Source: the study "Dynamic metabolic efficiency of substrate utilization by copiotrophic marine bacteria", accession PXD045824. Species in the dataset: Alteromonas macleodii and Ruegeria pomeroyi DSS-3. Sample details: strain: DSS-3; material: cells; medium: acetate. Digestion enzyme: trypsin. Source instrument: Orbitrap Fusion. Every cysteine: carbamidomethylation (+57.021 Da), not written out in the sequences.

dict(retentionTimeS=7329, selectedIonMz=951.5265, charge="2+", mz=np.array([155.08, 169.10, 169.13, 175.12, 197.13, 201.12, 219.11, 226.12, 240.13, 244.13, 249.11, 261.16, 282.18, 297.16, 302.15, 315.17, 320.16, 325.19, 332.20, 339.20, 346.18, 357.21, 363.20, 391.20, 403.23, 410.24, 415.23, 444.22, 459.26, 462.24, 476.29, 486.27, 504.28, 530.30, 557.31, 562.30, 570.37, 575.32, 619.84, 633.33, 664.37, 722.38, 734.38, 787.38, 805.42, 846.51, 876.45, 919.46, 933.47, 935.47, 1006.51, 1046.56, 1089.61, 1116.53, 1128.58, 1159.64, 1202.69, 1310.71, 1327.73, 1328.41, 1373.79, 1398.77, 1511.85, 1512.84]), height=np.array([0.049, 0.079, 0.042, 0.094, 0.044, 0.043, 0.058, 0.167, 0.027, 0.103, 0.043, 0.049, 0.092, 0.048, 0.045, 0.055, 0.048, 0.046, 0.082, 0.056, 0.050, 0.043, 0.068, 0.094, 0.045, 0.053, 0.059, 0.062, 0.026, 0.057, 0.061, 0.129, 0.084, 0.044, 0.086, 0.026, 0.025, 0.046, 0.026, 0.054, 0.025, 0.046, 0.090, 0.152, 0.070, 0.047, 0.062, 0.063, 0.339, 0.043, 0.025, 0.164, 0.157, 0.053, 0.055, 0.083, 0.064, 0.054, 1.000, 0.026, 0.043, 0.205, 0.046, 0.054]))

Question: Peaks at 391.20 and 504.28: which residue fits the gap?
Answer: The spacing of 113.08 matches leucine or isoleucine (L/I), whose residue mass is 113.08.

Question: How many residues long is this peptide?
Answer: It has 21 residues.

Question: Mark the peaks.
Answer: 175.12 is y1, 562.30 is y6, 633.33 is y7, 734.38 is y8, 805.42 is y9, 876.45 is y10, 933.47 is y11, 1046.56 is y12, 1159.64 is y13, 1327.73 is y15, 664.37 is y15^2, 1398.77 is y16, 1511.85 is y17, 244.13 is b3, 391.20 is b4, 504.28 is b5, 575.32 is b6, 1512.84 is b17, 1310.71 is y15-17, 155.08 is b2-18, 226.12 is b3-18, 486.27 is b5-18, 557.31 is b6-18, 363.20 is a4, 476.29 is a5, 169.10 is int AP, 219.11 is int AF, 240.13 is int APA, 261.16 is int FL, 282.18 is int LAP, 302.15 is int TAF-18, 315.17 is int AATA, 320.16 is int TAF, 332.20 is int AFL, 403.23 is int AFLA

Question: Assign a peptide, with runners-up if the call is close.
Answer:
1. ATAFLAPALIGAATAATGSAR: 99%
Probable co-eluting peptide: GAPVQTIHPGPAIGSVAVLGADYLGLKPR, charge 3, m/z 952.20; its peaks: 325.19 is b4, 570.37 is y5, 846.51 is y7, 1089.61 is y10, 1202.69 is y11